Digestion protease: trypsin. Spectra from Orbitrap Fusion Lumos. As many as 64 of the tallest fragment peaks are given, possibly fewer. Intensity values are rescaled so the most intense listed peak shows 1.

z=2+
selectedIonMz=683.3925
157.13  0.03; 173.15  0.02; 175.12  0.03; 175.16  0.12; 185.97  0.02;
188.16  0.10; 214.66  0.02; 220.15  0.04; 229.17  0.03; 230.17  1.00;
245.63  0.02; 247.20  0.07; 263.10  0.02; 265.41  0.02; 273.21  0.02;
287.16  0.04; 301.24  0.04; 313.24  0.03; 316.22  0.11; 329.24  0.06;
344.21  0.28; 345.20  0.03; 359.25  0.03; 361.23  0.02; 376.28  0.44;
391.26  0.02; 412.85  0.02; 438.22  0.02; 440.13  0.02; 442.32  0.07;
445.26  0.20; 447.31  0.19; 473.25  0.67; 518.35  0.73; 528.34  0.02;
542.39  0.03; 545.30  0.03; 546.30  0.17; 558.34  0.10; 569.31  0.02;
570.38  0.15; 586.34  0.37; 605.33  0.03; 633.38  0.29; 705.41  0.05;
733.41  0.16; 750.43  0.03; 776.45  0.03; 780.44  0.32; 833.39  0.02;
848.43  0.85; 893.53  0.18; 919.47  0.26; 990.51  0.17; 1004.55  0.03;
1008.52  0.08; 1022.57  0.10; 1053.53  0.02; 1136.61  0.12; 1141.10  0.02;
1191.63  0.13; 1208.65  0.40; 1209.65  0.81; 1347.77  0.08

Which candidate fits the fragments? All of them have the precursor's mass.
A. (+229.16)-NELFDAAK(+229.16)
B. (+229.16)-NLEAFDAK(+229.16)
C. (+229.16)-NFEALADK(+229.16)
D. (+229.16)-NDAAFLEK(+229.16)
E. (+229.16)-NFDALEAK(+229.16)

A. b and y ions matched: 14 for A, 8 for B, 4 for C, 4 for D and 6 for E.

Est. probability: 0.99
Explained peaks: {"230.17": "cleaved tag", "263.10": "FD internal", "316.22": "a1", "344.21": "b1", "359.25": "y1-NH3", "376.28": "y1", "445.26": "a2", "447.31": "y2", "473.25": "b2", "518.35": "y3", "558.34": "a3", "569.31": "b3-NH3", "586.34": "b3", "633.38": "y4", "705.41": "a4", "733.41": "b4", "780.44": "y5", "848.43": "b5", "893.53": "y6", "919.47": "b6", "990.51": "b7", "1004.55": "y7-H2O", "1022.57": "y7"}